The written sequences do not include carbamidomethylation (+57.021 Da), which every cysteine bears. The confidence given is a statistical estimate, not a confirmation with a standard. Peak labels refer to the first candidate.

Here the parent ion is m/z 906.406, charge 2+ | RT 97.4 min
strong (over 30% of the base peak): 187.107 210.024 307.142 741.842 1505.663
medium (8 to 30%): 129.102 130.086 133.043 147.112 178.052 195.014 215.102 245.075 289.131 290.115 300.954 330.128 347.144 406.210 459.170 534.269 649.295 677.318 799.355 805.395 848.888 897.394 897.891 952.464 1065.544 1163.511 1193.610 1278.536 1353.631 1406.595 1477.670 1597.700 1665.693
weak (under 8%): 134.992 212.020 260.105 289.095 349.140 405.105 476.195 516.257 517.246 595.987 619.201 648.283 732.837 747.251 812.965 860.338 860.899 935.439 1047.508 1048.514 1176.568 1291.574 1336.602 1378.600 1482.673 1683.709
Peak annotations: y1-H2O at 129.102, y1-NH3 at 130.086, C(cam) immonium at 133.043, y1 at 147.112, a2 at 187.107, b2 at 215.102, int(DE) at 245.075, int(VC) at 260.105, int(CQ) at 289.095, y2-H2O at 289.131, y2-NH3 at 290.115, y2 at 307.142, b3 at 330.128, int(DEC) at 405.105, y3 at 406.210, b4 at 459.170, y4-H2O at 516.257, y4-NH3 at 517.246, y4 at 534.269, b5 at 619.201, y5 at 649.295, y10++ at 677.318, y11-H2O++ at 732.837, y11++ at 741.842, b6 at 747.251, y12++ at 799.355, y6 at 805.395, y13++ at 848.888, b7 at 860.338, precursor-H2O++ at 897.394, precursor-NH3++ at 897.891, y7-NH3 at 935.439, y7 at 952.464, y8-NH3 at 1048.514, y8 at 1065.544, b9 at 1163.511, y9-NH3 at 1176.568, y9 at 1193.610, b10 at 1278.536, y10-NH3 at 1336.602, y10 at 1353.631, a11 at 1378.600, b11 at 1406.595, a12 at 1477.670, y11 at 1482.673, b12 at 1505.663, y12 at 1597.700, b13 at 1665.693
Sequence: DVDECQLFRDQVCK
Match probability: 99%
Molecular formula: C74H118N22O27S2
Monoisotopic mass: 1810.7978 Da
Backbone bonds with an ion: 13 of 13
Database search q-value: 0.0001
Organism: Homo sapiens

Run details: Species listed for the study: Homo sapiens and Mus musculus. For digestion, trypsin was used. Run on Q Exactive.